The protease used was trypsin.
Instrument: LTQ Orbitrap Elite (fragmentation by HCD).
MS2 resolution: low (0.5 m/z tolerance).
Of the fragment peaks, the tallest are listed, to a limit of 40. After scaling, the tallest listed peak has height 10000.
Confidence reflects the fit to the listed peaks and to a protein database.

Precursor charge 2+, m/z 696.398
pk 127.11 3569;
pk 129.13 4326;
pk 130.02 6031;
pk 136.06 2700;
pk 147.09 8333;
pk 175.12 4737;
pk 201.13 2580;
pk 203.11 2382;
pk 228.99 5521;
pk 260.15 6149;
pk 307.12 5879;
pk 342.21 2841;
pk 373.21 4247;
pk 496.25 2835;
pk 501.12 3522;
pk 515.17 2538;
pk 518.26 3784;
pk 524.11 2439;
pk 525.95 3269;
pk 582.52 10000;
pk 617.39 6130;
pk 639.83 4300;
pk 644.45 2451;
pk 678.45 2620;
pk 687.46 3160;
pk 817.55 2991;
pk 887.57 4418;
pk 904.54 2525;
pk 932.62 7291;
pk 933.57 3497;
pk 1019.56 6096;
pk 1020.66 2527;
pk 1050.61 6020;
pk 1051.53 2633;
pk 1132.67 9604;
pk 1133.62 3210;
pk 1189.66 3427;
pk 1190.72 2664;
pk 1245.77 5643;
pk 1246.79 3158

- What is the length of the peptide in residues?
  It contains 12 residues.

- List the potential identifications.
  IDLYSDRGVLLK (99%)

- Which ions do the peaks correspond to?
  [(129.13, "y1-H2O"), (136.06, "Imm-Y"), (147.09, "y1"), (201.13, "a2"), (228.99, "b2"), (260.15, "y2"), (342.21, "b3"), (373.21, "y3"), (525.95, "y9²⁺"), (582.52, "y10²⁺"), (639.83, "y11²⁺"), (687.46, "precursor-H2O²⁺"), (887.57, "y8"), (1019.56, "b9"), (1020.66, "b9 M+1"), (1050.61, "y9"), (1051.53, "y9 M+1"), (1132.67, "b10"), (1133.62, "b10 M+1"), (1245.77, "b11"), (1246.79, "b11 M+1")]

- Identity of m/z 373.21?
  m/z 373.21 is due to y3, that is, the last 3 residues (LLK), charge 1+.

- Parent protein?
  Methyl-coenzyme M reductase subunit beta (mcrB, F4BXY4, Methanothrix soehngenii), residues 5 to 16.

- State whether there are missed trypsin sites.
  After R7; 1 in total.